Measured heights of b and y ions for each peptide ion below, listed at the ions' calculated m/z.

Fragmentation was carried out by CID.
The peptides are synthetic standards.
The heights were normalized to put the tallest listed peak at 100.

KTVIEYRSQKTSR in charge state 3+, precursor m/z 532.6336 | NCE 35
431.746	1 "y7(2+)"
489.274	1 "b8(2+)"
513.278	21 "y8(2+)"
553.304	2 "b9(2+)"
571.345	3 "b5"
577.799	8 "y9(2+)"
634.341	10 "y10(2+)"
683.875	44 "y11(2+)"
734.408	100 "b6"

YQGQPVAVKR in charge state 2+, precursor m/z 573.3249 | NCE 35
175.119	2 "y1"
292.129	34 "b2"
303.214	5 "y2"
335.224	4 "y6(2+)"
349.151	7 "b3"
402.282	5 "y3"
427.764	13 "y8(2+)"
473.319	9 "y4"
477.209	15 "b4"
486.269	1 "b9(2+)"
491.793	6 "y9(2+)"
669.441	100 "y6"
673.330	3 "b6"
744.367	2 "b7"
797.499	7 "y7"
843.436	4 "b8"
854.521	74 "y8"
971.531	3 "b9"

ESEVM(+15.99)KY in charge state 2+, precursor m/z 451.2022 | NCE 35
182.081	30 "y1"
310.176	74 "y2"
343.165	4 "y5(2+)"
386.681	4 "y6(2+)"
445.193	30 "b4"
457.212	100 "y3"
556.280	39 "y4"
685.323	9 "y5"
720.323	9 "b6"

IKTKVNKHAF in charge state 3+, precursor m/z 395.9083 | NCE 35
166.086	10 "y1"
237.123	7 "y2"
242.186	8 "b2"
285.702	2 "b5(2+)"
308.664	2 "y5(2+)"
343.234	1 "b3"
358.198	21 "y6(2+)"
374.182	8 "y3"
406.771	2 "b7(2+)"
422.245	2 "y7(2+)"
471.329	3 "b4"
472.769	100 "y8(2+)"
475.301	7 "b8(2+)"
502.277	8 "y4"
510.819	35 "b9(2+)"
536.817	56 "y9(2+)"
616.320	3 "y5"
715.389	5 "y6"
812.535	2 "b7"

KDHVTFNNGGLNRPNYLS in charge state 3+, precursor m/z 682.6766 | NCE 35
219.134	1 "y2"
382.197	1 "y3"
478.733	2 "b8(2+)"
480.257	4 "b4"
488.764	2 "y8(2+)"
507.244	2 "b9(2+)"
517.275	1 "y9(2+)"
535.754	6 "b10(2+)"
581.304	6 "b5"
592.296	15 "b11(2+)"
593.293	6 "y5"
602.807	3 "y11(2+)"
649.318	7 "b12(2+)"
659.829	4 "y12(2+)"
727.368	14 "b13(2+)"
728.373	4 "b6"
733.363	1 "y13(2+)"
749.394	2 "y6"
775.895	3 "b14(2+)"
783.887	5 "y14(2+)"
832.916	14 "b15(2+)"
842.416	2 "b7"
863.437	7 "y7"
901.950	2 "y16(2+)"
914.448	100 "b16(2+)"
956.458	2 "b8"
959.464	32 "y17(2+)"
970.990	18 "b17(2+)"
976.521	1 "y8"
1033.542	2 "y9"
1090.564	1 "y10"

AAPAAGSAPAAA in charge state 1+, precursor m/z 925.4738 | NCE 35
311.171	2 "b4"
329.182	5 "y4"
382.208	2 "b5"
400.219	5 "y5"
439.230	3 "b6"
526.262	12 "b7"
544.273	4 "y7"
597.299	100 "b8"
615.310	12 "y8"
686.347	2 "y9"
694.352	7 "b9"
765.389	22 "b10"
783.400	70 "y10"
836.426	84 "b11"

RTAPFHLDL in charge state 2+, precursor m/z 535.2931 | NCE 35
247.129	1 "y2"
329.193	4 "b3"
355.690	66 "b6(2+)"
360.213	3 "y3"
412.232	38 "b7(2+)"
426.246	2 "b4"
469.746	100 "b8(2+)"
497.272	6 "y4"
573.314	22 "b5"
644.340	2 "y5"
710.373	19 "b6"
741.393	3 "y6"
823.457	2 "b7"

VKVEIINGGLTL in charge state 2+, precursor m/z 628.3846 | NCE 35
228.171	10 "b2"
233.150	33 "y2"
327.239	3 "b3"
341.729	14 "b6(2+)"
346.234	1 "y3"
398.750	1 "b7(2+)"
403.255	1 "y4"
427.261	2 "b8(2+)"
455.771	5 "b9(2+)"
456.282	16 "b4"
460.277	11 "y5"
512.313	3 "b10(2+)"
562.837	58 "b11(2+)"
569.366	62 "b5"
574.320	69 "y6"
578.850	1 "y11(2+)"
682.450	100 "b6"
687.404	61 "y7"
796.493	28 "b7"
800.488	22 "y8"
853.514	3 "b8"
910.536	7 "b9"
929.530	6 "y9"
1023.620	70 "b10"
1028.599	19 "y10"
1124.667	10 "b11"

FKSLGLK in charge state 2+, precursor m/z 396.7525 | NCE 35
147.113	5 "y1"
259.171	3 "y5(2+)"
260.197	2 "y2"
276.171	19 "b2"
317.218	6 "y3"
323.218	8 "y6(2+)"
363.203	2 "b3"
430.302	6 "y4"
476.287	2 "b4"
517.334	100 "y5"
533.308	1 "b5"
645.429	11 "y6"
646.392	12 "b6"

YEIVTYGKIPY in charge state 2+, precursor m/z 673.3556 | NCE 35
279.134	49 "y2"
293.113	5 "b2"
392.218	3 "y3"
406.197	5 "b3"
505.266	4 "b4"
520.313	3 "y4"
527.303	2 "y9(2+)"
534.292	3 "b9(2+)"
577.334	13 "y5"
582.819	5 "b10(2+)"
591.824	6 "y10(2+)"
606.313	4 "b5"
740.398	6 "y6"
769.377	5 "b6"
826.398	2 "b7"
841.445	12 "y7"
940.514	6 "y8"
954.493	6 "b8"
1053.598	4 "y9"
1067.577	100 "b9"

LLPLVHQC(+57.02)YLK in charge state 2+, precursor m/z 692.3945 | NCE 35
423.260	1 "y3"
474.242	1 "y7(2+)"
536.381	2 "b5"
579.310	100 "y9(2+)"
583.291	2 "y4"
635.852	3 "y10(2+)"
673.440	2 "b6"
711.349	3 "y5"
848.408	9 "y6"
947.477	4 "y7"
1157.614	7 "y9"
1237.676	2 "b10"

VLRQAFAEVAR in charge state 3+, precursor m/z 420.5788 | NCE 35
173.116	4 "y3(2+)"
175.119	9 "y1"
185.134	6 "b3(2+)"
213.160	4 "b2"
237.637	4 "y4(2+)"
246.156	23 "y2"
284.682	5 "b5(2+)"
345.224	62 "y3"
346.690	22 "y6(2+)"
358.216	67 "b6(2+)"
369.261	6 "b3"
382.208	1 "y7(2+)"
393.735	44 "b7(2+)"
458.256	44 "b8(2+)"
474.267	81 "y4"
497.319	4 "b4"
507.790	10 "b9(2+)"
524.288	59 "y9(2+)"
543.309	3 "b10(2+)"
545.304	100 "y5"
568.357	18 "b5"
580.830	10 "y10(2+)"
692.373	10 "y6"
715.425	21 "b6"
786.462	9 "b7"
915.505	3 "b8"

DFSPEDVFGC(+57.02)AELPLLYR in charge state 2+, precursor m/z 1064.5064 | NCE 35
338.182	6 "y2"
451.266	5 "y3"
564.350	1 "y4"
661.403	100 "y5"
691.257	2 "b6"
774.487	34 "y6"
776.895	3 "y13(2+)"
790.325	13 "b7"
889.943	87 "y15(2+)"
903.530	15 "y7"
933.459	30 "y16(2+)"
937.394	15 "b8"
974.567	17 "y8"
994.415	4 "b9"
1134.598	9 "y9"
1154.446	11 "b10"
1191.619	43 "y10"
1225.483	7 "b11"
1338.688	49 "y11"
1354.526	16 "b12"
1437.756	6 "y12"
1467.610	49 "b13"
1552.783	4 "y13"
1677.746	3 "b15"
1778.878	2 "y15"
1790.831	5 "b16"
1953.894	2 "b17"

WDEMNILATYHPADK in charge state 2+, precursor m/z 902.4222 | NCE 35
262.140	1 "y2"
302.114	4 "b2"
333.177	3 "y3"
430.230	48 "y4"
431.156	14 "b3"
562.197	5 "b4"
564.806	2 "y10(2+)"
567.289	21 "y5"
621.828	2 "y11(2+)"
676.240	7 "b5"
687.811	4 "b11(2+)"
730.352	24 "y6"
751.869	40 "y13(2+)"
771.856	6 "b13(2+)"
789.324	21 "b6"
809.383	8 "y14(2+)"
829.369	6 "b14(2+)"
831.400	65 "y7"
973.445	11 "b8"
1015.521	100 "y9"
1074.492	5 "b9"
1128.605	17 "y10"
1237.556	8 "b10"
1242.648	22 "y11"
1373.688	10 "y12"
1374.615	54 "b11"
1471.667	1 "b12"
1502.731	3 "y13"
1542.705	3 "b13"
1657.732	7 "b14"